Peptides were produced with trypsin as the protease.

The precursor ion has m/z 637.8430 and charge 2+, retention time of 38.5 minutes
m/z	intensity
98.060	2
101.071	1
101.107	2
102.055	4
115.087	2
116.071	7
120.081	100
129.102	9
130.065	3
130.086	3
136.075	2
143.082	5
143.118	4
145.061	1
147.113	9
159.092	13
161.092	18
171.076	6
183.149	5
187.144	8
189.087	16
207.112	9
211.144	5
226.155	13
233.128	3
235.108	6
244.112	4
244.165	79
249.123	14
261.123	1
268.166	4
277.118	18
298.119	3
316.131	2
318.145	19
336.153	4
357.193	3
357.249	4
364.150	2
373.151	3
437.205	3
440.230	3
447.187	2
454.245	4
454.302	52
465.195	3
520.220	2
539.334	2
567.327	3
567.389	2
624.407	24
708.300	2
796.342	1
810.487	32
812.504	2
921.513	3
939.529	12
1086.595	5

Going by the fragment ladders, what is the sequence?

The precursor ion at m/z 637.8430 carries charge 2+, so its neutral mass is 1273.671 Da.

Here is the y series, read from the C-terminus and starting from water plus a proton (19.018):
y1 147.113: +128.095 = K
y2 244.165: +97.052 = P
y3 357.249: +113.084 = L/I
y4 454.302: +97.053 = P
y5 567.389: +113.087 = L/I
y6 624.407: +57.018 = G
y7 810.487: +186.080 = W
y8 939.529: +129.042 = E
y9 1086.595: +147.066 = F
From: last y ion; to: whole peptide (MH+); difference: 188.08 = maybe S + T; order not shown

Stepping through the b ions from the N-terminus, beginning from a proton (1.007):
b2 189.087: +188.080 = maybe G + M, or S + T; order not shown
b3 336.153: +147.066 = F
b4 465.195: +129.042 = E
b6 708.300: +243.105 = maybe D + K, or D + Q, or E + N, or G + W; order not shown

Putting the steps together: <188.080>FEWGLPLPK. This is not a full sequence. Each L may be isoleucine.

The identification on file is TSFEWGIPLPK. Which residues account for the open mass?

Gap 188.080 -> TS (188.080)
Peptide mass: 1273.671 Da (calculated).

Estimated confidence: 0.99
Peak assignments: 120.081 [immonium F]; 244.165 [y2]; 454.302 [y4]; 810.487 [y7]; 624.407 [y6]; 318.145 [b3-H2O]; 161.092 [a2]; 277.118 [internal FE]; 189.087 [b2]; 249.123 [internal FE-CO]; 226.155 [y2-H2O]; 159.092 [immonium W]; 939.529 [y8]; 207.112 [internal SF-CO]; 147.113 [y1]; 129.102 [y1-H2O]; 171.076 [b2-H2O]; 235.108 [internal SF]; 183.149 [internal IP-CO]; 211.144 [internal IP]; 1086.595 [y9]; 268.166 [internal GIP]; 357.249 [y3]; 336.153 [b3]; 454.245 [internal WGIP]; 102.055 [immonium E]; 465.195 [b4]; 357.193 [internal WGI]; 130.086 [y1-NH3]; 921.513 [y8-H2O]; 437.205 [a4]; 298.119 [internal EW-H2O]; 373.151 [internal EWG]; 567.389 [y5]; 364.150 [internal SFE]; 447.187 [b4-H2O]; 520.220 [internal FEWG]; 316.131 [internal EW]; 101.107 [immonium K]; 708.300 [b6]